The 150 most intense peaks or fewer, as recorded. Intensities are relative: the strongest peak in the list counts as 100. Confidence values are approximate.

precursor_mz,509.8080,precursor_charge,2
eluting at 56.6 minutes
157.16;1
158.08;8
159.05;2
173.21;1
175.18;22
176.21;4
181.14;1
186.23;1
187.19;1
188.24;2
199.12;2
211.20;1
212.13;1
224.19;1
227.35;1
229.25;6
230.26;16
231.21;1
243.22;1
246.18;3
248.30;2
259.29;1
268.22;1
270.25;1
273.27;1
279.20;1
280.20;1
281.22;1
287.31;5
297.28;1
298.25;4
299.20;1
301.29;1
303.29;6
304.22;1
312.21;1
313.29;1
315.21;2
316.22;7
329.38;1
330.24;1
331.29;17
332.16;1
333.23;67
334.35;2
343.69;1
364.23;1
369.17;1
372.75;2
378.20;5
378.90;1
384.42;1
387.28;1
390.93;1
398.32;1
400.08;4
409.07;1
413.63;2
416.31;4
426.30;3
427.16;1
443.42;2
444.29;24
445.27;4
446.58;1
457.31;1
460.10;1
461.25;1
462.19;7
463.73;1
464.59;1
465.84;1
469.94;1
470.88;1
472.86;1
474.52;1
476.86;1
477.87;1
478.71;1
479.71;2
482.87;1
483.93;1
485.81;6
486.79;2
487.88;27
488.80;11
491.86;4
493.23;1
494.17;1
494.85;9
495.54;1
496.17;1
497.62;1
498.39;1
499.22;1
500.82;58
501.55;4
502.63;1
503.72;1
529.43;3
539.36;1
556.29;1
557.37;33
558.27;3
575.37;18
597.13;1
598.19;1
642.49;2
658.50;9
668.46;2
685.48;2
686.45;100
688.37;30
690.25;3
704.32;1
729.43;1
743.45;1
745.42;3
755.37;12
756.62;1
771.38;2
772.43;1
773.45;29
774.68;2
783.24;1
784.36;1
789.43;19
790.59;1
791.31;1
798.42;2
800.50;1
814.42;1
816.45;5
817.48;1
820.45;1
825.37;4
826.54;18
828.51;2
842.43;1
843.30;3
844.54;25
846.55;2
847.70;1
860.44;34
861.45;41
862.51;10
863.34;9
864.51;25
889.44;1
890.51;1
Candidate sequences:
1) [TMT6plex]-TIIESAR (confidence 0.99)
Elemental formula: C41[13C]4H80N11[15N]O14
Precursor error: -0.7 ppm
Share of listed intensity explained: 57%
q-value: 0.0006
From protein: Integral membrane protein (PAPYR_933, A0ABQ8UU03)
Residues: 327-333
Peak labels: 686.45 = b(4); 333.23 = y(3); 500.82 = parent-H2O^2+; 557.37 = b(3); 688.37 = y(6); 773.45 = b(5); 844.54 = b(6); 444.29 = b(2); 175.18 = y(1); 575.37 = y(5); 826.54 = b(6)-H2O; 331.29 = b(1); 658.50 = a(4); 158.08 = y(1)-NH3; 462.19 = y(4); 316.22 = y(3)-NH3; 303.29 = a(1); 229.25 = y(2)-NH3; 416.31 = a(2); 529.43 = a(3); 426.30 = b(2)-H2O; 246.18 = y(2); 315.21 = y(3)-H2O; 668.46 = b(4)-H2O; 427.16 = b(2)-H2O 13C

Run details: Sampled organism(s): Paratrimastix pyriformis. Recorded for this sample: material: cells; tmt channels: differential centrifugation subcellular fractions (LOPIT). The protease used was trypsin. Fragment spectra were generated by CID and measured on Orbitrap Fusion. Fragment masses are of low resolution, good to about 0.5 m/z.